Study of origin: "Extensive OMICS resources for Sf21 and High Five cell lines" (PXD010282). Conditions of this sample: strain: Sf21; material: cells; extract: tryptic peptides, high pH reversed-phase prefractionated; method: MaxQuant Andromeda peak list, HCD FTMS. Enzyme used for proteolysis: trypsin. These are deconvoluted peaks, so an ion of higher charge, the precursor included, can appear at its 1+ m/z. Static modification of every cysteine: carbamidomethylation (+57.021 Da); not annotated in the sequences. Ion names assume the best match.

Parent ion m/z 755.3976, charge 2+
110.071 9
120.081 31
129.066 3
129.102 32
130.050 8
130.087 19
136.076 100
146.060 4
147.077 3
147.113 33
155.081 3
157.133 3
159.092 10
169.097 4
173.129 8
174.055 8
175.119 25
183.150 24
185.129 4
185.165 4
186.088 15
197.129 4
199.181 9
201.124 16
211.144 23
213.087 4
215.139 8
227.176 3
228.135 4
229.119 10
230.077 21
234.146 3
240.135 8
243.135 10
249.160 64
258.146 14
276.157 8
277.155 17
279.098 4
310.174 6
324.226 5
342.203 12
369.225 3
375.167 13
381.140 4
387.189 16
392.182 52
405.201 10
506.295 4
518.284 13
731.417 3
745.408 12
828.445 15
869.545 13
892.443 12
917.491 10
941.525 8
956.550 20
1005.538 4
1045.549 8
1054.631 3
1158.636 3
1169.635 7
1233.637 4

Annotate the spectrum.
129.102 is y1-H2O; 130.087 is y1-NH3; 136.076 is imm. Y; 147.113 is y1; 199.181 is internal-LL-CO; 201.124 is internal-DL-CO; 215.139 is internal-LE-CO; 227.176 is internal-LL; 228.135 is internal-NL; 229.119 is internal-DL; 243.135 is internal-LE; 249.160 is a2; 258.146 is y2-H2O; 276.157 is y2; 277.155 is b2; 279.098 is internal-YD; 342.203 is internal-DLL; 387.189 is y3-H2O; 392.182 is b3; 405.201 is y3; 518.284 is y4; 745.408 is y6; 828.445 is y7-CH4SO; 892.443 is y7; 941.525 is y8-CH4SO; 1005.538 is y8; 1169.635 is y10-CH4SO; 1233.637 is y10

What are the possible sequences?
LYDLLM(+15.99)NLLEEK (99%)